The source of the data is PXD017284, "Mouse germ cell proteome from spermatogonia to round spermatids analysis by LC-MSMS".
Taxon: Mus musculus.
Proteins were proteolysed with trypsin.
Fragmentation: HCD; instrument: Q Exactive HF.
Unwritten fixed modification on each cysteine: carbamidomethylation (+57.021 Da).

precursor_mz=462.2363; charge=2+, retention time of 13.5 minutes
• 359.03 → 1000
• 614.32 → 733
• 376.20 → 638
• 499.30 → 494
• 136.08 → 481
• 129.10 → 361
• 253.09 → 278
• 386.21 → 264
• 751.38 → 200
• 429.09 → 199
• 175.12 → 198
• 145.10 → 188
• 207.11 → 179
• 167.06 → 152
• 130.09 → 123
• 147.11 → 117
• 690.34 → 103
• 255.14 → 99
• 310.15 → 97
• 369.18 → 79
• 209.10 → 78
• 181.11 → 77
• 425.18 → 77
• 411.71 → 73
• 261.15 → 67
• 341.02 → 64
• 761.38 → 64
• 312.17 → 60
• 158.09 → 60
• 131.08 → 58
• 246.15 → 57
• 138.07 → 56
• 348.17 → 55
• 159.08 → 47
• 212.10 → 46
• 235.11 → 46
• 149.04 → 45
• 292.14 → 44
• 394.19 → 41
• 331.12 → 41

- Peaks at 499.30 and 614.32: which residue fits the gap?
  Gap of 115.02 observed, consistent with residue mass 115.03 for aspartate (D).

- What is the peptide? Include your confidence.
  TAHDIGGPR
Reliability: 99%

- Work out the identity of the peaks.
  175.12 (y1) | 386.21 (y4) | 499.30 (y5) | 614.32 (y6) | 751.38 (y7) | 376.20 (y7++) | 411.71 (y8++) | 310.15 (b3) | 425.18 (b4) | 158.09 (y1-NH3) | 255.14 (y2-NH3) | 312.17 (y3-NH3) | 292.14 (b3-H2O) | 145.10 (a2) | 181.11 (int AH-CO) | 209.10 (int AH) | 212.10 (int GGP) | 253.09 (int HD)

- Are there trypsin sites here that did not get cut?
  None were missed.